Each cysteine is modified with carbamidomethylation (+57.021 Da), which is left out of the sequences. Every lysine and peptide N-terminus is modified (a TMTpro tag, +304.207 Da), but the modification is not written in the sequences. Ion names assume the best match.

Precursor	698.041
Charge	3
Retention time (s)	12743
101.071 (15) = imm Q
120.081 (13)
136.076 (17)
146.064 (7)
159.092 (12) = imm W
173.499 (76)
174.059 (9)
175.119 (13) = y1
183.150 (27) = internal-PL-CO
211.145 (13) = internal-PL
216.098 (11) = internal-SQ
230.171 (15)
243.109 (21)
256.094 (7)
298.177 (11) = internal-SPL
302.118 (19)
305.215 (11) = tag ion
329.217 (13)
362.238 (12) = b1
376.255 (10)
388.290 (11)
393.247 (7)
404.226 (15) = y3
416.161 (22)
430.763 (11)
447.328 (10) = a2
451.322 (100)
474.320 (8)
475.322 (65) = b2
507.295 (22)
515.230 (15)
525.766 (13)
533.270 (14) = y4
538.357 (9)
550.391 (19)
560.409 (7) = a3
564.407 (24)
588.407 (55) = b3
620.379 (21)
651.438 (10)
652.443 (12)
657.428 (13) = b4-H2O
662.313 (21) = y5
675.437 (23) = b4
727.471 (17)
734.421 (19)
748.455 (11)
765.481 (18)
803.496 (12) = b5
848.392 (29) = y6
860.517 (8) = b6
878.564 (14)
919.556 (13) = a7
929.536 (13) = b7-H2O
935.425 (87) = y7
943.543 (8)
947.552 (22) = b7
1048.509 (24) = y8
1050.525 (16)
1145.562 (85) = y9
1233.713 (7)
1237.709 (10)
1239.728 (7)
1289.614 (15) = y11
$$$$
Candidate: GLLSQGSPLSWEETQR [almost certain]
Modifications: only the fixed ones
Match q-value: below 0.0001
Neutral mass: 2091.101 Da
Order not shown by the fragments: T14-Q15

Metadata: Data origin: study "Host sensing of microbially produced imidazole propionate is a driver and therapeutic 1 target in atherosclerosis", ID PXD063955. The specimen is from Mus musculus. Digestion protease: trypsin. Spectra were recorded on Orbitrap Fusion using HCD fragmentation.